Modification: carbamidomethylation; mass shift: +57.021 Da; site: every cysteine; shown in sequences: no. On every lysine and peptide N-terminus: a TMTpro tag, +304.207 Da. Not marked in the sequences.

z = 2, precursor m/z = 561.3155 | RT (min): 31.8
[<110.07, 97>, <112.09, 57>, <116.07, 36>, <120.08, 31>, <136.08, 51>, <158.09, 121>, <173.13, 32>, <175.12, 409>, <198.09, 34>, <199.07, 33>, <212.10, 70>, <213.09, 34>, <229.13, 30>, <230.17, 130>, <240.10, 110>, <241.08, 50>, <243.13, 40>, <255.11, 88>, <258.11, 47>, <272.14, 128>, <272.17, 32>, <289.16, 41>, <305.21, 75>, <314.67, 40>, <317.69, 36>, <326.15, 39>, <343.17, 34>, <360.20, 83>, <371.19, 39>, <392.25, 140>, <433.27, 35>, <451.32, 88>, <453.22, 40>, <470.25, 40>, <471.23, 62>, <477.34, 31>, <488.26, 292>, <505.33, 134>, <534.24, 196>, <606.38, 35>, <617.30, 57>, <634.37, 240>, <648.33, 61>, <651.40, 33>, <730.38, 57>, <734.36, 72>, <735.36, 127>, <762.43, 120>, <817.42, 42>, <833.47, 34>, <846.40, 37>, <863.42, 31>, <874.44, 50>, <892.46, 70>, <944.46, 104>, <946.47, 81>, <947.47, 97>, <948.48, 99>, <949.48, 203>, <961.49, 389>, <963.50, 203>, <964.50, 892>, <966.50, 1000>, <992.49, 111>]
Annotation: Imm-R-NH3 = 112.09, y1-NH3 = 158.09, y1 = 175.12, y2-NH3 = 272.14, y2 = 289.16, intact tag = 305.21, y3-NH3 = 343.17, y3 = 360.20, internal LEQ = 371.19, b1 = 392.25, y4-H2O = 470.25, y4-NH3 = 471.23, a2 = 477.34, y4 = 488.26, b2 = 505.33, a3 = 606.38, y5 = 617.30, b3 = 634.37, y6 = 730.38, b4 = 762.43, b5 = 833.47
Sequences that fit:
1) SLEQANR, 99%
Modified residues: only the fixed ones
Chemical formula: C40[13C]7H81N13[15N]2O16
Monoisotopic mass: 1120.6161 Da
Share of listed intensity explained: 30%
Cleavages seen: 6 of 6
Protein match: Transcription factor E3 (Tfe3, Q64092)
Neutral mass: 1120.616 Da

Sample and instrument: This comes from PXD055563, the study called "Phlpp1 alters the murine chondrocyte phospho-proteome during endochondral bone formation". Organism of origin: Mus musculus. The peptides result from digestion with trypsin. The peptides were measured on Orbitrap Fusion Lumos.